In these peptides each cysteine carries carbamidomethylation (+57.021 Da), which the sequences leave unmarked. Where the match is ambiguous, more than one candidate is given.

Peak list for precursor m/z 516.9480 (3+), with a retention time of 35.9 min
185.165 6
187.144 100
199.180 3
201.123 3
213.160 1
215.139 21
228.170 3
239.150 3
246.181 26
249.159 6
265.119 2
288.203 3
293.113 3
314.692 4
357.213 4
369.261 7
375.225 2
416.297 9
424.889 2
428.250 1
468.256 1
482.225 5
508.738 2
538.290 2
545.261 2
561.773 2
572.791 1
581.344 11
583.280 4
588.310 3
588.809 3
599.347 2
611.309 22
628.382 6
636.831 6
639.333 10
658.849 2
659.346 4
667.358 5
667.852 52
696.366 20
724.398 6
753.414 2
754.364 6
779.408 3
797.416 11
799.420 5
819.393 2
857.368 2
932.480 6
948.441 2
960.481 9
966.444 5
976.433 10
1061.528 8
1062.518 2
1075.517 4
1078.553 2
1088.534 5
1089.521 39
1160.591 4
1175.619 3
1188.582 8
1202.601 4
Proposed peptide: TLIVRPDN(deam)TYEVK (firm)
PTMs: deamidation on N8
Chemical formula: C69H113N17O23
Bonds covered: 10 of 12
From protein: Calreticulin (CALR, P27797)
Organism: Homo sapiens
Order not shown by the fragments: P6-D7, V12-K13
Fragment annotation: IV-CO internal at 185.17; a2 at 187.14; IV internal at 213.16; b2 at 215.14; y2-H2O at 228.17; y2 at 246.18; TY internal at 265.12; YE internal at 293.11; y3-H2O at 357.21; IVR internal at 369.26; y3 at 375.23; VRPD internal at 468.26; y4 at 538.29; y9++ at 561.77; y10++ at 611.31; y5 at 639.33; y11-H2O++ at 658.85; y11-NH3++ at 659.35; y11++ at 667.85; y12++ at 724.40; y6 at 754.36; y8-H2O at 948.44; y8 at 966.44

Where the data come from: Biological source: Homo sapiens. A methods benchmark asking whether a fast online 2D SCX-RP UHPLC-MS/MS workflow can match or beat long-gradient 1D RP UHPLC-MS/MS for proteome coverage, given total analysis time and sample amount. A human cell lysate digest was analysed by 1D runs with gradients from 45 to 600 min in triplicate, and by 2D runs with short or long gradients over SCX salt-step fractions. Fragmentation type: HCD.